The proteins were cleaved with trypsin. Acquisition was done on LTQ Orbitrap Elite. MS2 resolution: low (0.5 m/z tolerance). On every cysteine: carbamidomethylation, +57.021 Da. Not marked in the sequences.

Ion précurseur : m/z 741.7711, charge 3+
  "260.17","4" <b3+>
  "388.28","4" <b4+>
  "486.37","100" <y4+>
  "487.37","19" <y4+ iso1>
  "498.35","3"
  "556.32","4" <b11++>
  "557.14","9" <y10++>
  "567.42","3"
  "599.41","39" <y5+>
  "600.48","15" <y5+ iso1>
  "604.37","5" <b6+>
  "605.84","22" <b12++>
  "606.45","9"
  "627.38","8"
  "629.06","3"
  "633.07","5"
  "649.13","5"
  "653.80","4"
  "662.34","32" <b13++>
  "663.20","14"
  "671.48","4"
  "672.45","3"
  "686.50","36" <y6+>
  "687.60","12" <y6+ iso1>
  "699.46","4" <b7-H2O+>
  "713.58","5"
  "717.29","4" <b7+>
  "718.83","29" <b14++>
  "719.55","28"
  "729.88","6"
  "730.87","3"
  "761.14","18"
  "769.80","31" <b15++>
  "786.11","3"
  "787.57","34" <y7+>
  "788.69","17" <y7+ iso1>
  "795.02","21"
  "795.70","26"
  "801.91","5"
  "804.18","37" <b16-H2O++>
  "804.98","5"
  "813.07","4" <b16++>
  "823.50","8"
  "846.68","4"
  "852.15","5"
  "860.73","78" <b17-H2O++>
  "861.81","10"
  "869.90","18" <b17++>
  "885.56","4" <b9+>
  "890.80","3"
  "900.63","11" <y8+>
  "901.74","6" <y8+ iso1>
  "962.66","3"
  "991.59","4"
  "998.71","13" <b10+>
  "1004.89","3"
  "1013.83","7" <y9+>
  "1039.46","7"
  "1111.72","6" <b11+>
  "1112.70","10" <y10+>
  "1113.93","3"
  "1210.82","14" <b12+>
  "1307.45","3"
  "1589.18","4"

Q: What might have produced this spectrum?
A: TASQSELPALLVILTSLPELK
Probability correct: 0.90

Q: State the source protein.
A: Mitochondrial RNA binding complex 1 subunit (27H14.10, Q585T1), residues 150 to 170.

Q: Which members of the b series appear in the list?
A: b3, b4, b6, b7, b9, b10, b11, b12, b13, b14, b15, b16 and b17.

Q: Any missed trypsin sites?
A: No site was missed.

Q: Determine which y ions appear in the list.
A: y4, y5, y6, y7, y8, y9 and y10.